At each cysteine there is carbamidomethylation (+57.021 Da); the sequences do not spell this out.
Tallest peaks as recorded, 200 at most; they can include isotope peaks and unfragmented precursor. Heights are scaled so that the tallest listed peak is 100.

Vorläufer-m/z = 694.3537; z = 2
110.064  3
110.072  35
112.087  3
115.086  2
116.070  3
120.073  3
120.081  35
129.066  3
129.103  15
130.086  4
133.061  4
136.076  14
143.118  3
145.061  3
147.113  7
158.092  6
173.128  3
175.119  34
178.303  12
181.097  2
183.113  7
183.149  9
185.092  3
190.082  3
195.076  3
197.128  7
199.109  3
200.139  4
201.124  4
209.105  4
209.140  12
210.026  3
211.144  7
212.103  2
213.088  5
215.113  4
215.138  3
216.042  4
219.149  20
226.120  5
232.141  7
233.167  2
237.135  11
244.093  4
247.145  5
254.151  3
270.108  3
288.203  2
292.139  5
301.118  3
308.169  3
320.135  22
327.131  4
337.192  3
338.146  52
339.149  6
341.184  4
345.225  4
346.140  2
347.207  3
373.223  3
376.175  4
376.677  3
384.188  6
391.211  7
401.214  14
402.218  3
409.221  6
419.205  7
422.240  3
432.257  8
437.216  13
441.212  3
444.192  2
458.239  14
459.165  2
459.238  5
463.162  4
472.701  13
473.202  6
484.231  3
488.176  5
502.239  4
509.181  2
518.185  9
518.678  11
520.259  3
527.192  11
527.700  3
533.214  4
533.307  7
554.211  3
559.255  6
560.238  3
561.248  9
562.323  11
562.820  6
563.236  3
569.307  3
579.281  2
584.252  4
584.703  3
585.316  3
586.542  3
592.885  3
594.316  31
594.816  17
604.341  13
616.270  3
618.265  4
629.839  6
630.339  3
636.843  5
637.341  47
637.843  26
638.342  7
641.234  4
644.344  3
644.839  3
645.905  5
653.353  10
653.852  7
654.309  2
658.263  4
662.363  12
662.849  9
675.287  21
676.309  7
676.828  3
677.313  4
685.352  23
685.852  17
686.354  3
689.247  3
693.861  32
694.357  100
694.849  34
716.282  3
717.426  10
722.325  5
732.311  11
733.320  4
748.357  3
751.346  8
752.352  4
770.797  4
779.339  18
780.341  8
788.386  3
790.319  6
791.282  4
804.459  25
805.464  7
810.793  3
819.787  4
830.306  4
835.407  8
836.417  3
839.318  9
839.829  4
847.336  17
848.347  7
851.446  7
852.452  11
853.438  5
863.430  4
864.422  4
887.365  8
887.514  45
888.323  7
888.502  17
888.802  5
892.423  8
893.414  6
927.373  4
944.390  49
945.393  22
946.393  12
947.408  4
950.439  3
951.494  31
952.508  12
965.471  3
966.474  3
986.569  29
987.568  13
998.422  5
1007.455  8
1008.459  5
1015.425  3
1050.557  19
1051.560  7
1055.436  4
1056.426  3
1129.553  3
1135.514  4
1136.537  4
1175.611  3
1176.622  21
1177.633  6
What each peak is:
175.119 y_1
232.141 y_2
345.225 y_3
432.257 y_4
533.307 y_5
604.341 y_6
717.426 y_7
804.459 y_8
951.494 y_9
1050.557 y_10
594.316 y_11++
629.839 y_12++
338.146 b_3
437.216 b_4
584.252 b_5
158.092 y_1-NH3
215.113 y_2-NH3
986.569 y_10-CH4SO
320.135 b_3-H2O
419.205 b_4-H2O
409.221 a_4
685.352 parent-H2O++
694.357 parent++
110.072 immonium H
112.087 immonium R-NH3
339.149 b_3 13C
594.816 y_11++ 13C
630.339 y_12++ 13C
685.852 parent-H2O++ 13C
686.354 parent-H2O++ 13C2
805.464 y_8 13C
987.568 y_10-CH4SO 13C
1051.560 y_10 13C
Hits:
1. EAHVM[+15.9949]SLATSIGR (confidence 99%)
Monoisotopic mass: 1386.6925 Da; Mass error: +0.2 ppm; Explained intensity: 32%; Bond coverage: 12 of 12; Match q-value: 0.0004; Order taken from the database: none

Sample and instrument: Protease: trypsin. The instrument in this experiment was Orbitrap Fusion Lumos; ions were fragmented by HCD.